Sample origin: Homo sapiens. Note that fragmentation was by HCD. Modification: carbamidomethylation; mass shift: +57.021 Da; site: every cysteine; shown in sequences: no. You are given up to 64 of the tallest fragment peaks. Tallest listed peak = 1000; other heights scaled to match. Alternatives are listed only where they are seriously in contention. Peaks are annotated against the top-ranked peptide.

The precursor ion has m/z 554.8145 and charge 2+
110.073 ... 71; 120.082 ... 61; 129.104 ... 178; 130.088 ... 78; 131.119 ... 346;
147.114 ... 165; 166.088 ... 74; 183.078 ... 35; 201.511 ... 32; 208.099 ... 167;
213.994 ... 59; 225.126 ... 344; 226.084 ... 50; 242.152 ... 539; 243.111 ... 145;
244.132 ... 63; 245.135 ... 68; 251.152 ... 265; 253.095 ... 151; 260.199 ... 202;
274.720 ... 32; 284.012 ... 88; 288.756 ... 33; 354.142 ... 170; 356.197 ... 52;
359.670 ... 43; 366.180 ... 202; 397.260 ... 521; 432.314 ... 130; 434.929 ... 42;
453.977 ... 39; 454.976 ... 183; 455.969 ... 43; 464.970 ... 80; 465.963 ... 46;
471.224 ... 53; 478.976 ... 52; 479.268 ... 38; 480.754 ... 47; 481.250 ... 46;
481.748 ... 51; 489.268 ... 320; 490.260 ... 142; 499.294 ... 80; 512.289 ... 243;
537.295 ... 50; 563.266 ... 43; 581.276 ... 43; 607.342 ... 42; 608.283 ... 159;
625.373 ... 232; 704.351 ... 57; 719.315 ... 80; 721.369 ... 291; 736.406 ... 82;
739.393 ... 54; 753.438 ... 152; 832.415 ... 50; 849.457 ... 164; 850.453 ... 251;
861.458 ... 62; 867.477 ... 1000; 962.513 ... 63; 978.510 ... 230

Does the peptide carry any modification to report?
No reportable modification.

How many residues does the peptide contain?
Its length is 9 residues.

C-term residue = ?
Residue: lysine (K).

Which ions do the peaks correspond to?
147.114 y1
260.199 y2
397.260 y3
512.289 y4
625.373 y5
753.438 y6
867.477 y7
242.152 b2
356.197 b3
962.513 b8
129.104 y1-H2O
130.088 y1-NH3
736.406 y6-NH3
850.453 y7-NH3
978.510 y8-NH3
489.268 y8-H2O(2+)
225.126 b2-NH3
243.111 QN internal
251.152 HL internal
253.095 DH internal
366.180 LDH internal
471.224 NQLD internal
479.268 LDHL internal
110.073 imm. H

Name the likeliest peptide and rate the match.
IQNQLDHLK 99%

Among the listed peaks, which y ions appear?
y1, y2, y3, y4, y5, y6 and y7.

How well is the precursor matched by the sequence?
With a calculated m/z of 554.8091, the error comes to +9.7 ppm.

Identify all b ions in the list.
b2, b3 and b8.